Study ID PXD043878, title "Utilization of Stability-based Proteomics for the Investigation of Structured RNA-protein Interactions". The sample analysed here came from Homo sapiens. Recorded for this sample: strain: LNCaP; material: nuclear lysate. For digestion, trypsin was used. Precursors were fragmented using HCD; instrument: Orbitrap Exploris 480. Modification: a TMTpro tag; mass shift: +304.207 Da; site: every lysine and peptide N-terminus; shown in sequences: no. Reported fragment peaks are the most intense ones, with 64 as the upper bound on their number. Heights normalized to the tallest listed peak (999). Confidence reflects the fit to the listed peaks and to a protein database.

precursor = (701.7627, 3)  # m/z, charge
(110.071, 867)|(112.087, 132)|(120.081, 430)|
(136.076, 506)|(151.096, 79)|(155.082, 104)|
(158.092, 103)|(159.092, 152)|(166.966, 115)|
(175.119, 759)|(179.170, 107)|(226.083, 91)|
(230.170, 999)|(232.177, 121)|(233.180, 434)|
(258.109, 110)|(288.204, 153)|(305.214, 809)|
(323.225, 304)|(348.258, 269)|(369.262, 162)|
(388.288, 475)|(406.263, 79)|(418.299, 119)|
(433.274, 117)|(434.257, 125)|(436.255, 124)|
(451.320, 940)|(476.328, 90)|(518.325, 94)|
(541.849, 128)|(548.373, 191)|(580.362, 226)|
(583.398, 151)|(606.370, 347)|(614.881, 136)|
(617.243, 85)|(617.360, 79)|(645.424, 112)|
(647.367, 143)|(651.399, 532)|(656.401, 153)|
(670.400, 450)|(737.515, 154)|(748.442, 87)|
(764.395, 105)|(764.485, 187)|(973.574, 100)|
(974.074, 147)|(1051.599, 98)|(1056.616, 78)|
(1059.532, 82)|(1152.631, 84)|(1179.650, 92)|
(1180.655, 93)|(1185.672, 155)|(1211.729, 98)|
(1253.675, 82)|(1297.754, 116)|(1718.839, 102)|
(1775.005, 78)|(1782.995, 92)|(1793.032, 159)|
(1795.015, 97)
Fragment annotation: y1 +K = 451.320; y2 +E = 580.362; y3 +A = 651.399; y4 +I = 764.485; y7 +MEQ = 1152.631; y8 +T = 1253.675; b1 +K = 737.515; b1++ = 369.262; b3++ +LT = 476.328; b4++ +M = 541.849; b5 +E = 1211.729; b5++ = 606.370; b6++ +Q = 670.400; whole tag = 305.214
Proposed peptide: KLTMEQIAEK
Certainty: confident, 99%
Competing matches: none
Molecular formula: C75[13C]21H166N16[15N]6O26S; Calculated mass: 2102.2591 Da; Share of listed intensity explained: 31%; Cleavages seen: 9 of 9; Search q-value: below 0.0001; Measured neutral mass: 2102.266 Da; Residues the ladder does not order: none